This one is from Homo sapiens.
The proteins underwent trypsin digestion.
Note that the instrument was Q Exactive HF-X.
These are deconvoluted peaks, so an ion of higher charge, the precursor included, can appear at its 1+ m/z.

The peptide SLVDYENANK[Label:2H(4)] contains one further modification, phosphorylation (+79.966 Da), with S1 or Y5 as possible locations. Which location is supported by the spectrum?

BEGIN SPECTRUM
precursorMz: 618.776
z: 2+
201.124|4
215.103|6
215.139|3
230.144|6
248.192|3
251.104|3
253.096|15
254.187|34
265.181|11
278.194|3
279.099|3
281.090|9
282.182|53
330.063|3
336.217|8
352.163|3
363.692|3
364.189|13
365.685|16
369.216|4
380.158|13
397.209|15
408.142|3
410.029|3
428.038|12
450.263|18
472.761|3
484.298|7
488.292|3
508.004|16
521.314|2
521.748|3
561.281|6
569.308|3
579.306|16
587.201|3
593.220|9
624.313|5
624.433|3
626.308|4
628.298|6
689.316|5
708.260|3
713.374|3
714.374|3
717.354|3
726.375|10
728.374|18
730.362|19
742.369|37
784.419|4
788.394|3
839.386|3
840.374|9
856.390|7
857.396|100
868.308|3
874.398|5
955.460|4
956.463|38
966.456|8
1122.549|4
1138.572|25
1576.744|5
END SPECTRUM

What is seen for y6 at 742.369, y7 at 857.396 and y8 at 956.463 fits S1 and does not fit Y5. site: S1 | peptide: S[Phospho]LVDYENANK[Label:2H(4)].

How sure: secure
Assigned peaks:
- 215.103: VD internal
- 251.104: DY-CO internal
- 253.096: a2
- 265.181: y2
- 279.099: DY internal
- 281.090: b2
- 282.182: b3-H3PO4
- 336.217: y3
- 352.163: a3
- 380.158: b3
- 397.209: b4-H3PO4
- 408.142: DYE internal
- 450.263: y4
- 579.306: y5
- 689.316: b6-H3PO4
- 742.369: y6
- 839.386: y7-H2O
- 840.374: y7-NH3
- 857.396: y7
- 874.398: b8-H3PO4
- 956.463: y8